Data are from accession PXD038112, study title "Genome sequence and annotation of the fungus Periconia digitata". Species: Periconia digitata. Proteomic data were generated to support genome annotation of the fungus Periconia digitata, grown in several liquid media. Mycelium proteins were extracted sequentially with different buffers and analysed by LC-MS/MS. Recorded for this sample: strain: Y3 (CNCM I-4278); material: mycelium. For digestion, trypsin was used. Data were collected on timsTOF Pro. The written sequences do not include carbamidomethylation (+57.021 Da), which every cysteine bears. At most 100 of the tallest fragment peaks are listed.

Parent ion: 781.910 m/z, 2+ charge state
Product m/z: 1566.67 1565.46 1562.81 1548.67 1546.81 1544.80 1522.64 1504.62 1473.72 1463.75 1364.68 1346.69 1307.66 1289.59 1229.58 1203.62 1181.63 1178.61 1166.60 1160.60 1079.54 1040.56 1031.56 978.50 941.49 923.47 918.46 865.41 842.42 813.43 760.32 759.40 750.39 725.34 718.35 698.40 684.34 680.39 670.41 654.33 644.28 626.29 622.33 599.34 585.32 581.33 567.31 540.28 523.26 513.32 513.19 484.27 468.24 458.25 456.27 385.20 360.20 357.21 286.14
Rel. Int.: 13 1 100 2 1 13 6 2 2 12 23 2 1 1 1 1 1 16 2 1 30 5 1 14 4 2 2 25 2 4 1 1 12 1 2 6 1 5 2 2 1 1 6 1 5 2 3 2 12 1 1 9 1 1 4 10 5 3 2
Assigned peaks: 286.14: internal VGE, 360.20: y4, 385.20: b4, 484.27: b5, 523.26: y5, 540.28: y10²⁺, 567.31: b6-H2O, 585.32: b6, 622.33: y6, 654.33: y12²⁺, 670.41: a7, 680.39: b7-H2O, 698.40: b7, 750.39: y7, 813.43: b8, 865.41: y8, 923.47: b9-H2O, 941.49: b9, 978.50: y9, 1040.56: b10, 1079.54: y10, 1160.60: y11-H2O, 1178.61: y11, 1203.62: b11, 1307.66: y12, 1346.69: y13-H2O, 1364.68: y13, 1463.75: y14, 1562.81: precursor
Proposed sequence: VVGEVTLDQVYGGAR, firm
Modifications: none
Theoretical neutral mass: 1561.8100 Da
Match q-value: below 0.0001
Protein match: Citrate synthase (PDIGIT_LOCUS4129, A0A9W4UB99)
Taxon: Periconia digitata
Stretches of unproven order: G12-R15